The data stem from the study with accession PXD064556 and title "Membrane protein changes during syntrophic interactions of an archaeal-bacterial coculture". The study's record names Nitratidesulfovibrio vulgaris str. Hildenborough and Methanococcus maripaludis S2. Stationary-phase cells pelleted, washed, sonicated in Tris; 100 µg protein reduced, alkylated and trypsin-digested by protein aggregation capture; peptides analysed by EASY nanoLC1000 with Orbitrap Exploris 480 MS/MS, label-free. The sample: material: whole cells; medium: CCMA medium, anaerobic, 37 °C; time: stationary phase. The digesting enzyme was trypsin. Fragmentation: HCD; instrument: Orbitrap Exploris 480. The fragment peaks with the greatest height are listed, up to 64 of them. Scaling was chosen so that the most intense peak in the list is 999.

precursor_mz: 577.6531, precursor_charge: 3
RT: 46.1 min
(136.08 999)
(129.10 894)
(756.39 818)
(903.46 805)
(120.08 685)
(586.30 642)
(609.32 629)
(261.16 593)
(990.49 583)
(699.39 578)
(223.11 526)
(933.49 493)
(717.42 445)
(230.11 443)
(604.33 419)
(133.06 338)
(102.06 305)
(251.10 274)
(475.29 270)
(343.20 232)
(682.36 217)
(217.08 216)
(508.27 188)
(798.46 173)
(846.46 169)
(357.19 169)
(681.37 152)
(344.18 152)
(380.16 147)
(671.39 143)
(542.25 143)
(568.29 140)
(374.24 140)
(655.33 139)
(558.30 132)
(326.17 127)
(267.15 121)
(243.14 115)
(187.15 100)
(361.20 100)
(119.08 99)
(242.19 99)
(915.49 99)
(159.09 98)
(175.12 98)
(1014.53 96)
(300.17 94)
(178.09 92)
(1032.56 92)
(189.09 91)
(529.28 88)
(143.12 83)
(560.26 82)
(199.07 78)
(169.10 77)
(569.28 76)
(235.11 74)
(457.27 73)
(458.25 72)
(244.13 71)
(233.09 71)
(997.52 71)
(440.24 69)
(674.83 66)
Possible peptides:
  TQIWGIVSELETIKN 99%
Modifications: none
Precursor error: +7.2 ppm
Intensity explained: 50%
Cleavages seen: 13 of 14
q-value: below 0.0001
Protein match: UPF0147 protein MMP1188 (MMP1188, Q6LY05)
Position in protein: 77-91
Measured neutral mass: 1729.937 Da
Residues whose order the peaks leave open: T1-Q2
Peak identities: 133.06 is y1, 261.16 is y2, 374.24 is y3, 475.29 is y4, 604.33 is y5, 717.42 is y6, 846.46 is y7, 933.49 is y8, 1032.56 is y9, 230.11 is b2, 343.20 is b3, 529.28 is b4, 586.30 is b5, 699.39 is b6, 798.46 is b7, 1014.53 is b9, 244.13 is y2-NH3, 457.27 is y4-H2O, 458.25 is y8-H2O++, 508.27 is y9-NH3++, 326.17 is b3-NH3, 568.29 is b5-H2O, 681.37 is b6-H2O, 682.36 is b6-NH3, 558.30 is a5, 671.39 is a6, 189.09 is int. SE-CO, 199.07 is int. SE-H2O, 217.08 is int. SE, 242.19 is int. IK, 243.14 is int. EL, 300.17 is int. IW, 344.18 is int. LET, 357.19 is int. IWG, 102.06 is imm E, 159.09 is imm W